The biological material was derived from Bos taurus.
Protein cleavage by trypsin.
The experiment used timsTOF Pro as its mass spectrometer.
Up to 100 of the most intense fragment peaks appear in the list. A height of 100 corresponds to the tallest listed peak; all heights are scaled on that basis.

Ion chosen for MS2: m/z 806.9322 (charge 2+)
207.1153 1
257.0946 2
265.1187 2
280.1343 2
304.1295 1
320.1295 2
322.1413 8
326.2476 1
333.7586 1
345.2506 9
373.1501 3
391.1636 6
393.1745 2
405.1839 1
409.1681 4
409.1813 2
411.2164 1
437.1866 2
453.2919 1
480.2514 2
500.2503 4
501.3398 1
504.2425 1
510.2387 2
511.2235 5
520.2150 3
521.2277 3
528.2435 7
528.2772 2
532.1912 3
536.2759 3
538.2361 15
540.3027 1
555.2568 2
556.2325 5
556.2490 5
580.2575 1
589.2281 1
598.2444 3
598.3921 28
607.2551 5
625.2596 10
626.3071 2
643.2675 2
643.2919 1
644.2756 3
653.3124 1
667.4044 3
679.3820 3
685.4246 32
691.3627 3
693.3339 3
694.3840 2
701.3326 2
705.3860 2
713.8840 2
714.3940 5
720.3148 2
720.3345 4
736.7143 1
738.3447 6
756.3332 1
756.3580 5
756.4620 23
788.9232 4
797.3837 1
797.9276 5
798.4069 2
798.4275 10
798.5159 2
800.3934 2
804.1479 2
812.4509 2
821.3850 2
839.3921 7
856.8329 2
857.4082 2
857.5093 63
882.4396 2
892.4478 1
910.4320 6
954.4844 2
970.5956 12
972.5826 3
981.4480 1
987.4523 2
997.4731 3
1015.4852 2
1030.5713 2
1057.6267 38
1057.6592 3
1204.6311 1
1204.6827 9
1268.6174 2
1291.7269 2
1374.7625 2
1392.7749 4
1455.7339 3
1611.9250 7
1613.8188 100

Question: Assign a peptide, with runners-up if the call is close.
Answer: GYTSFSITASPGVVVK [0.99]

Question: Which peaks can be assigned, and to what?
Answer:
y9: 857.5093
y11: 1057.6267
y7: 685.4246
y6: 598.3921
y8: 756.4620
y10: 970.5956
b6-H2O: 625.2596
precursor-NH3++: 798.4275
y3: 345.2506
b3: 322.1413
b8-H2O: 839.3921
b4-H2O: 391.1636
b9-H2O: 910.4320
b7-H2O: 738.3447
precursor-H2O++: 797.9276
b7: 756.3580
y14: 1392.7749
b4: 409.1681
b8: 857.4082
y13: 1291.7269
b6: 643.2675
y14-H2O: 1374.7625
b13: 1268.6174
internal-YT: 265.1187
y5: 501.3398
b3-H2O: 304.1295